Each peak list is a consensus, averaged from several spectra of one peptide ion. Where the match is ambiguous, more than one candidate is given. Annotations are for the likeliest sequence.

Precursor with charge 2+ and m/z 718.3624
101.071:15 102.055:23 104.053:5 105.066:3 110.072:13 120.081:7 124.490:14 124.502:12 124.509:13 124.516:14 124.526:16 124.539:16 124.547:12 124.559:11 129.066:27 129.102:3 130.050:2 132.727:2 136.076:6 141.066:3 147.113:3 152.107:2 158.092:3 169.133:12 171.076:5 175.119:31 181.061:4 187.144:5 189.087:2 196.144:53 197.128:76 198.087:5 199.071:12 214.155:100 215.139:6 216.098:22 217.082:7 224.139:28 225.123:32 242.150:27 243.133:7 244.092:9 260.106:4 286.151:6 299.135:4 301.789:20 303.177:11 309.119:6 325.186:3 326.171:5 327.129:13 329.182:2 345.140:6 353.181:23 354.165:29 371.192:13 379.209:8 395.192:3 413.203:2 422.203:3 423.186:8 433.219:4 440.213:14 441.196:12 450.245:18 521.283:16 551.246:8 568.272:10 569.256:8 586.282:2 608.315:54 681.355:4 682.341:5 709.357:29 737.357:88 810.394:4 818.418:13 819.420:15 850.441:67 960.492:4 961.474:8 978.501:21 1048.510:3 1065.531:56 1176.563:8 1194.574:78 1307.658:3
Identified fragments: {"a2+": 214.155, "y6+": 737.357, "y10+": 1194.574, "y7+": 850.441, "y9+": 1065.531, "y5+": 608.315, "b2-NH3+": 225.123, "y1+": 175.119, "b3-NH3+": 354.165, "prec-H2O++": 709.357, "b2-H2O+": 224.139, "b2+": 242.150, "b3-H2O+": 353.181, "imm(E)": 102.055, "internal-SQ": 216.098, "y8+": 978.501, "y3+": 450.245, "y4+": 521.283, "a1+": 101.071, "b4-H2O+": 440.213, "internal-ESQ-H2O": 327.129, "b3+": 371.192, "internal-ES-H2O": 199.071, "b4-NH3+": 441.196, "y2+": 303.177, "b5-H2O+": 568.272, "y8-NH3+": 961.474, "y10-H2O+": 1176.563, "b5-NH3+": 569.256, "imm(F)": 120.081, "internal-ES": 217.082, "internal-IE": 243.133, "y2-NH3+": 286.151, "internal-IE-CO": 215.139, "internal-ESQ": 345.140, "internal-SQ-H2O": 198.087, "b6-NH3+": 682.341, "y8-H2O+": 960.492, "b7-H2O+": 810.394, "b6-H2O+": 681.355, "y3-NH3+": 433.219, "y11+": 1307.658, "y9-NH3+": 1048.510, "y1-NH3+": 158.092, "b5+": 586.282, "internal-SQI": 329.182, "internal-ES-CO": 189.087}
Best match: QIESQIESAFQR (almost certain, 99%)
PTMs: none
Theoretical neutral mass: 1434.7103 Da
Matched intensity: 68%
Backbone bonds with an ion: 11 of 11
Protein match: Ribonuclease E (rne, P21513)

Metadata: The sample analysed here came from Escherichia coli. Note that fragmentation was by HCD.